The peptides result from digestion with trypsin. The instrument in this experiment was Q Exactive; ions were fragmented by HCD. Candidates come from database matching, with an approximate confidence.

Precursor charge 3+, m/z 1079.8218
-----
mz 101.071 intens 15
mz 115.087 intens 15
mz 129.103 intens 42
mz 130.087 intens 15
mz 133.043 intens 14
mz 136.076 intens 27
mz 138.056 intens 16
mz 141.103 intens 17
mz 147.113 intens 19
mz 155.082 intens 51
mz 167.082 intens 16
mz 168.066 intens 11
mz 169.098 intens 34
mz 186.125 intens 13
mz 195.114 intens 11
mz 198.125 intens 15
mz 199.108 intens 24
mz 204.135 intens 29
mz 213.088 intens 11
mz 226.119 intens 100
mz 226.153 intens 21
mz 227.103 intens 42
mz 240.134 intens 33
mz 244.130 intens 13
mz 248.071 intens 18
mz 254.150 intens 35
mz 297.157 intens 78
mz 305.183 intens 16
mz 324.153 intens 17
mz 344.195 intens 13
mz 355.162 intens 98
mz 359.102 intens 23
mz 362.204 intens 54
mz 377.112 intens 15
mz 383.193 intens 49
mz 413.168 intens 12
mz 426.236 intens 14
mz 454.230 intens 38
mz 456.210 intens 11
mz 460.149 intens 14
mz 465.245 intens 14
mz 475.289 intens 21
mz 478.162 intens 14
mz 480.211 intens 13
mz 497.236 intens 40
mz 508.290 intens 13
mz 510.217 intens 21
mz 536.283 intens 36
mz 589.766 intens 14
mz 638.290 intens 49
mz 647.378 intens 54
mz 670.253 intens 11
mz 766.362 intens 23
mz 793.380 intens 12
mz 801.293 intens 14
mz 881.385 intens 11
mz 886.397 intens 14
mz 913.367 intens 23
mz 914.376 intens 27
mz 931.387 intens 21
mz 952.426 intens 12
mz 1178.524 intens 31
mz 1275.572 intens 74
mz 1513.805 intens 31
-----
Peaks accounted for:
m/z 147.113: y1 +K
m/z 204.135: y2 +G
m/z 305.183: y3 +T
m/z 362.204: y4 +G
m/z 475.289: y5 +I
m/z 766.362: y7 +C(cam)M
m/z 881.385: y8 +D
m/z 952.426: y9 +A
m/z 1178.524: y11 +PE
m/z 589.766: y11²⁺
m/z 1275.572: y12 +P
m/z 638.290: y12²⁺
m/z 886.397: y17²⁺
m/z 248.071: b2 +C(cam)S
m/z 377.112: b3 +E
m/z 478.162: b4 +T
m/z 931.387: b8
m/z 129.103: y1-H2O
m/z 130.087: y1-NH3
m/z 186.125: y2-H2O
m/z 344.195: y4-H2O
m/z 359.102: b3-H2O
m/z 460.149: b4-H2O
m/z 913.367: b8-H2O
m/z 133.043: a1
m/z 226.119: APG internal
m/z 240.134: PAA internal
m/z 254.150: PGV internal
m/z 297.157: APQ internal
m/z 355.162: PEQ internal
m/z 383.193: PGVE internal
m/z 413.168: PEAD internal
m/z 454.230: PEQV internal
m/z 456.210: TPEQ internal
m/z 465.245: PAAPQ internal
m/z 497.236: PGVEN internal
m/z 510.217: PPEAD internal
m/z 536.283: PAAPQA internal
m/z 670.253: PPEADC(cam) internal
m/z 101.071: imm. Q
m/z 914.376: b8-H2O M+1
Peptide: C(cam)SETPEQVPAAPQAPGVENPPEADC(cam)MIGTGK
Confidence in the match: 0.99
Modifications: carbamidomethylation on C1 and carbamidomethylation on C25 | Molecular formula: C134H213N37O50S3 | Mass error: +0.4 ppm | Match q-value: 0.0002 | Precursor neutral mass: 3236.444 Da | Residues whose order the peaks leave open: C1-S2, P5-V8, P9-A14, P15-N19, P21-E22, C25-M26